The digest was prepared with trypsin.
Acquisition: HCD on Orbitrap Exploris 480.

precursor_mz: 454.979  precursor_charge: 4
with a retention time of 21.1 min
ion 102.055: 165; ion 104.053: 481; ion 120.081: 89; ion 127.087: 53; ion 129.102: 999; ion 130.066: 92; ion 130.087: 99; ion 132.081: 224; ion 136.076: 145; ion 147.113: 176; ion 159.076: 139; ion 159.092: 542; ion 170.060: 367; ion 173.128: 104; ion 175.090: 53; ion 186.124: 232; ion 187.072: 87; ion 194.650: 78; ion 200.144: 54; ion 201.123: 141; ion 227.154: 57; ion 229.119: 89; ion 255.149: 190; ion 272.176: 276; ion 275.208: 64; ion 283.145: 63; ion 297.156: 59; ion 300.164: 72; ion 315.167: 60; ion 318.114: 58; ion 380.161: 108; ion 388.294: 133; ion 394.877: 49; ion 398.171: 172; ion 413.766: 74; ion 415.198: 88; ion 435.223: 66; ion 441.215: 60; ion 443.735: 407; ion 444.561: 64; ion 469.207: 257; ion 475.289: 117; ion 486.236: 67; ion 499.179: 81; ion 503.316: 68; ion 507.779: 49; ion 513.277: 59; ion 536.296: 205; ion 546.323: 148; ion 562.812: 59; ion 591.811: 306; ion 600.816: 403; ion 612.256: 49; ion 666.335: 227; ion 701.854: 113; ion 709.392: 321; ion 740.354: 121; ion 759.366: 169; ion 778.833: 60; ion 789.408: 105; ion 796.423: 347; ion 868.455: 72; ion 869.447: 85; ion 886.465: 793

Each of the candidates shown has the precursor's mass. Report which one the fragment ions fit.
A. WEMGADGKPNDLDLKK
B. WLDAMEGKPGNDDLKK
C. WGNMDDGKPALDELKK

B, i.e. WLDAMEGKPGNDDLKK.

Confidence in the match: 0.99
Identified fragments: 147.11 -> y1; 275.21 -> y2; 388.29 -> y3; 194.65 -> y3^2+; 503.32 -> y4; 789.41 -> y7; 886.47 -> y8; 443.74 -> y8^2+; 507.78 -> y9^2+; 536.30 -> y10^2+; 600.82 -> y11^2+; 666.34 -> y12^2+; 444.56 -> y12^3+; 701.85 -> y13^2+; 759.37 -> y14^2+; 415.20 -> b3; 486.24 -> b4; 129.10 -> y1-H2O; 130.09 -> y1-NH3; 868.46 -> y8-H2O; 435.22 -> y8-NH3^2+; 591.81 -> y11-H2O^2+; 272.18 -> a2; 159.08 -> DA-CO internal; 186.12 -> GK internal; 187.07 -> DA internal; 229.12 -> LD internal; 297.16 -> EGK-H2O internal; 315.17 -> EGK internal; 318.11 -> DAM internal; 499.18 -> PGNDD internal; 102.06 -> imm. E; 104.05 -> imm. M; 159.09 -> imm. W
Further peaks fit a co-eluting peptide: LSYASIAGK/2 at m/z 455.26, with 201.12 -> b2; 475.29 -> y5; 546.32 -> y6; 709.39 -> y7; 796.42 -> y8